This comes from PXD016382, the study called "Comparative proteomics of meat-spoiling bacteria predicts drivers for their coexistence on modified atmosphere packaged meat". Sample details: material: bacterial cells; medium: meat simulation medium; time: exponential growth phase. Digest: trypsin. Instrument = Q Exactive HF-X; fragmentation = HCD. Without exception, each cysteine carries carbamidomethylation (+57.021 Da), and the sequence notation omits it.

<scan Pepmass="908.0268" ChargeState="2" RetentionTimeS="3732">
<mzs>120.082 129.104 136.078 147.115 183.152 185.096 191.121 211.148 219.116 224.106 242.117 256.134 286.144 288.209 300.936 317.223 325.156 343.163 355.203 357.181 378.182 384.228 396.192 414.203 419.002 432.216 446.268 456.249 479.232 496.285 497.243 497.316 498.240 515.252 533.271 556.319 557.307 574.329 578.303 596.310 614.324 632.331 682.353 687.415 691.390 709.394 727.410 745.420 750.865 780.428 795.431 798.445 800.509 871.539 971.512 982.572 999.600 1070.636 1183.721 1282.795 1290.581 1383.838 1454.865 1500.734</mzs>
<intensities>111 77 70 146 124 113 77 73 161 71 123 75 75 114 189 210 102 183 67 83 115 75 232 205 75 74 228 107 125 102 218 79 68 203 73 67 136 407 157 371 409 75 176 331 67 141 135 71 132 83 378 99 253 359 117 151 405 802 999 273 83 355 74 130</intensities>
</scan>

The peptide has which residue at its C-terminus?
K = lysine.

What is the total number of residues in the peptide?
Length: 18 residues.

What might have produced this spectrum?
GTTTATVLAQALIQEGLK (confidence 0.99)

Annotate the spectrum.
129.104 y1-H2O | 147.115 y1 | 242.117 b3-H2O | 317.223 y3 | 343.163 b4-H2O | 384.228 internal LAQA | 414.203 b5-H2O | 432.216 b5 | 446.268 y4 | 515.252 b6-H2O | 533.271 b6 | 556.319 y5-H2O | 557.307 y5-NH3 | 574.329 y5 | 614.324 b7-H2O | 632.331 b7 | 687.415 y6 | 727.410 b8-H2O | 745.420 b8 | 798.445 b9-H2O | 871.539 y8 | 982.572 y9-NH3 | 999.600 y9 | 1070.636 y10 | 1183.721 y11 | 1282.795 y12 | 1383.838 y13

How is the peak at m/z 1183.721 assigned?
Assignment for m/z 1183.721: y11, i.e. the last 11 residues (LAQALIQEGLK), charge 1+.

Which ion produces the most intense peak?
mz=1183.721; ion=y11; description=the last 11 residues (LAQALIQEGLK), charge 1+